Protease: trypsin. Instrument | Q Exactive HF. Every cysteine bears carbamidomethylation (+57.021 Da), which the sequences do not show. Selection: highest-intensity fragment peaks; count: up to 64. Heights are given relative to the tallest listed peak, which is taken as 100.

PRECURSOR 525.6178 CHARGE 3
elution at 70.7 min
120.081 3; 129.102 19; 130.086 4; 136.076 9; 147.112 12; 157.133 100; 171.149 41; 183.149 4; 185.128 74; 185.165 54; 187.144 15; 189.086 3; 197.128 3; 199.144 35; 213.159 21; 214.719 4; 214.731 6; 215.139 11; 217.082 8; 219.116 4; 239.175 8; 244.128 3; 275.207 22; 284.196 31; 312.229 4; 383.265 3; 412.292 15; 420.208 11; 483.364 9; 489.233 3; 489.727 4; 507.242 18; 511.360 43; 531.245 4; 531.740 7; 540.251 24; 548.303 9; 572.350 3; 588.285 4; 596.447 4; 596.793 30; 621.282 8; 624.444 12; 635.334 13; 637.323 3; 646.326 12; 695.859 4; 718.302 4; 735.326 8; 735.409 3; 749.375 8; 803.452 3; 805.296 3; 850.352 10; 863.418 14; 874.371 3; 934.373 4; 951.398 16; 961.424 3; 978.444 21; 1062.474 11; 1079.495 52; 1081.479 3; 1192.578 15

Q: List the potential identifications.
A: ALVVITDNNSGTDKK - very strong, 99%

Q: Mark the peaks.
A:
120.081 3 ?; 129.102 19 y1-H2O; 130.086 4 y1-NH3; 136.076 9 ?; 147.112 12 y1; 157.133 100 a2; 171.149 41 int VV-CO; 183.149 4 ?; 185.128 74 b2; 185.165 54 int LV-CO; 187.144 15 int IT-CO; 189.086 3 int TD-CO; 197.128 3 int IT-H2O; 199.144 35 int VV; 213.159 21 int LV; 214.719 4 ?; 214.731 6 ?; 215.139 11 int IT; 217.082 8 int TD; 219.116 4 ?; 239.175 8 ?; 244.128 3 int DK; 275.207 22 y2; 284.196 31 b3; 312.229 4 int LVV; 383.265 3 b4; 412.292 15 ?; 420.208 11 ?; 483.364 9 ?; 489.233 3 ?; 489.727 4 y9 2+; 507.242 18 ?; 511.360 43 ?; 531.245 4 y10-H2O 2+; 531.740 7 y10-NH3 2+; 540.251 24 y10 2+; 548.303 9 y5; 572.350 3 ?; 588.285 4 y11-NH3 2+; 596.447 4 ?; 596.793 30 y11 2+; 621.282 8 ?; 624.444 12 ?; 635.334 13 y6; 637.323 3 y12-H2O 2+; 646.326 12 y12 2+; 695.859 4 y13 2+; 718.302 4 ?; 735.326 8 ?; 735.409 3 ?; 749.375 8 y7; 803.452 3 ?; 805.296 3 ?; 850.352 10 ?; 863.418 14 y8; 874.371 3 ?; 934.373 4 ?; 951.398 16 ?; 961.424 3 y9-NH3; 978.444 21 y9; 1062.474 11 y10-NH3; 1079.495 52 y10; 1081.479 3 ?; 1192.578 15 y11

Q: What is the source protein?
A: Hemicentin-like protein (g11674, M1HHN9), residues 386 to 400.

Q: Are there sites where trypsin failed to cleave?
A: 1 missed: after K14.